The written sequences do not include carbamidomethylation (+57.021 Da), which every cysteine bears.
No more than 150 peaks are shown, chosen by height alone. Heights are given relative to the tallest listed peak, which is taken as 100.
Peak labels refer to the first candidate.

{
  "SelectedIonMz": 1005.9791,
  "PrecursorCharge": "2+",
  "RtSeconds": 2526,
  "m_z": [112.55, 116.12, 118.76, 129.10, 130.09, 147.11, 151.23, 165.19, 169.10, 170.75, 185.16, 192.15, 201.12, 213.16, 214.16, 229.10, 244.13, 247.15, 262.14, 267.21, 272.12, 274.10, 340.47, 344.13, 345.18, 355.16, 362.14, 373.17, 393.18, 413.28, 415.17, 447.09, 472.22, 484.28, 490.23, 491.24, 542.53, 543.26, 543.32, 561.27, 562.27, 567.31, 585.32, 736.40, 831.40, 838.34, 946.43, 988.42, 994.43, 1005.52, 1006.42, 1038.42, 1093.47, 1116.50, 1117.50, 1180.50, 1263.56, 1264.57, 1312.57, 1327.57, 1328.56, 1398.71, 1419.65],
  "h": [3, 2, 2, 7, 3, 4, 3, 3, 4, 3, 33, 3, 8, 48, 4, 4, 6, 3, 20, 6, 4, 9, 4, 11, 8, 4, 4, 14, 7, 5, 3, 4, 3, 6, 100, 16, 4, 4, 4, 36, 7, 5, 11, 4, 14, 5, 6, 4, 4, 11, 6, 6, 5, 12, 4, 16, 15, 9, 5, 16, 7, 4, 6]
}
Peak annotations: 147.11 y1, 262.14 y2, 393.18 y3, 490.23 y4, 561.27 y5, 831.40 y8, 946.43 y9, 1093.47 y10, 1180.50 y11, 1327.57 y12, 213.16 b2, 413.28 b4, 585.32 b6, 129.10 y1-H2O, 130.09 y1-NH3, 244.13 y2-H2O, 472.22 y4-H2O, 543.26 y5-H2O, 1116.50 y11-CH4SO, 1263.56 y12-CH4SO, 1419.65 y14-CH4SO, 567.31 b6-H2O, 185.16 a2, 169.10 int(AP), 201.12 int(VT), 229.10 int(PM), 247.15 int(VF), 272.12 int(DGV), 274.10 int(TDG), 344.13 int(PMD), 373.17 int(VTDG), 415.17 int(APMD), 214.16 b2 13C, 491.24 y4 13C, 562.27 y5 13C, 1117.50 y11-CH4SO 13C, 1264.57 y12-CH4SO 13C, 1328.56 y12 13C
Proposed peptide: IVVTDGVFSM[+15.9949]DGNVAPMDK
ID confidence: 99%
Could also be: nothing close
Chemical formula: C86H139N21O30S2; Calculated mass: 2009.9438 Da; Precursor error: -0.1 ppm; Matched intensity: 81%; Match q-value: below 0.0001; From protein: 2-amino-3-ketobutyrate coenzyme A ligase (kbl, A0A2G9II59); Location: 174-192

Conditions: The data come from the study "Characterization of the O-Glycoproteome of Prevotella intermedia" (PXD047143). The sample under study is from Prevotella intermedia ATCC 25611 = DSM 20706. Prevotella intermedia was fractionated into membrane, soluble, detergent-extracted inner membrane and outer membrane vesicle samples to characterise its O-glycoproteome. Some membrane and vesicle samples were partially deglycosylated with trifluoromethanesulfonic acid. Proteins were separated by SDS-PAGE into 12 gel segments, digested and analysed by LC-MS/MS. Sample details: strain: ATCC 25611. Digest: trypsin. For these measurements the instrument was Orbitrap Fusion Lumos.